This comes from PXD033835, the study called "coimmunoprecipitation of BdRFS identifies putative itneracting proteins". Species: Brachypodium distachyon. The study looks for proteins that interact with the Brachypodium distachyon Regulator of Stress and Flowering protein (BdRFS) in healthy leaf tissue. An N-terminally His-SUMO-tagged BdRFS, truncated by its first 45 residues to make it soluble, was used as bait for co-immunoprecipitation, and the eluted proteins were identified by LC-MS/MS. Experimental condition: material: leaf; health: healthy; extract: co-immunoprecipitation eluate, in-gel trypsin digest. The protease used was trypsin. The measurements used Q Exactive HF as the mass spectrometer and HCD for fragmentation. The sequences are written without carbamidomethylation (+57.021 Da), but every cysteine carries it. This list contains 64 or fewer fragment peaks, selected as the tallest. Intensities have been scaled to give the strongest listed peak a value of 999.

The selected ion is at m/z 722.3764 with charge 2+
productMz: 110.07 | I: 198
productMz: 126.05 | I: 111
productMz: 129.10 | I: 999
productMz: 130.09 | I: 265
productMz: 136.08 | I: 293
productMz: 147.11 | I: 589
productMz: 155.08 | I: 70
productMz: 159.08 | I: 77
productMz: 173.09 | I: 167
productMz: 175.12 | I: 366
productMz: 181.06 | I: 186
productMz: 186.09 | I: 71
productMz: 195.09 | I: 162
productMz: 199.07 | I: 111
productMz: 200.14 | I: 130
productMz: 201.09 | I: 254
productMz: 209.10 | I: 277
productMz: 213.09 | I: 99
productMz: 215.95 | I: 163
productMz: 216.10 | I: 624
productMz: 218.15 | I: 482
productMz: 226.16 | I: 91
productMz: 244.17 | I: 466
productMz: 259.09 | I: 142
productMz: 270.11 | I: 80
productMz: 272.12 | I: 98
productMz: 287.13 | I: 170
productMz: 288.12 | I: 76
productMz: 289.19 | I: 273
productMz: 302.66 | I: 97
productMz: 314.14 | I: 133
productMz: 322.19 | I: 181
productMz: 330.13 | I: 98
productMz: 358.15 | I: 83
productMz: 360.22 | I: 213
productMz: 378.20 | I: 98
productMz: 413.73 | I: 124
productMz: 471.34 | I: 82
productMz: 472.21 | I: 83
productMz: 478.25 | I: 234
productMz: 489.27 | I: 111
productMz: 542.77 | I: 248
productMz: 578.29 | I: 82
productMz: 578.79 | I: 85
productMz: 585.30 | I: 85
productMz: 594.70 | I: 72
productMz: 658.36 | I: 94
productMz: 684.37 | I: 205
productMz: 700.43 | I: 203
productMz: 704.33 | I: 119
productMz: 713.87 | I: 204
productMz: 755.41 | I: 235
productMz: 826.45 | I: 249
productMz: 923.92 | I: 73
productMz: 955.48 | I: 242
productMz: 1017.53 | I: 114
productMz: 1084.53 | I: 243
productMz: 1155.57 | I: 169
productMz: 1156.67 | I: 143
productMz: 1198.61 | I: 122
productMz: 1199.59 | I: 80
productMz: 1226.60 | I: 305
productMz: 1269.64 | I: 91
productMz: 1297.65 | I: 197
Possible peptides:
- RGEEIVAAEEAAAK 99%
Calculated monoisotopic mass: 1442.7365 Da
Precursor mass error: +1.2 ppm
Intensity explained: 58%
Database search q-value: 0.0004
Protein's organism: Brachypodium distachyon
Peak identities: y1 +K 147.11 | y2 +A 218.15 | y3 +A 289.19 | y4 +A 360.22 | y5 +E 489.27 | b4 472.21 | b5 +I 585.30 | b6 +V 684.37 | b7 +A 755.41 | b7++ 378.20 | b8 +A 826.45 | b8++ 413.73 | b9 +E 955.48 | b9++ 478.25 | b10 +E 1084.53 | b10++ 542.77 | b11 +A 1155.57 | b11++ 578.29 | b12 +A 1226.60 | b13 +A 1297.65 | y1-H2O 129.10 | y1-NH3 130.09 | y2-H2O 200.14 | y13-H2O 1269.64 | a12 1198.61 | precursor-NH3++ 713.87 | int AE-CO 173.09 | int AE 201.09 | int EE 259.09 | int AAE 272.12 | int AEE 330.13 | b11++ 13C 578.79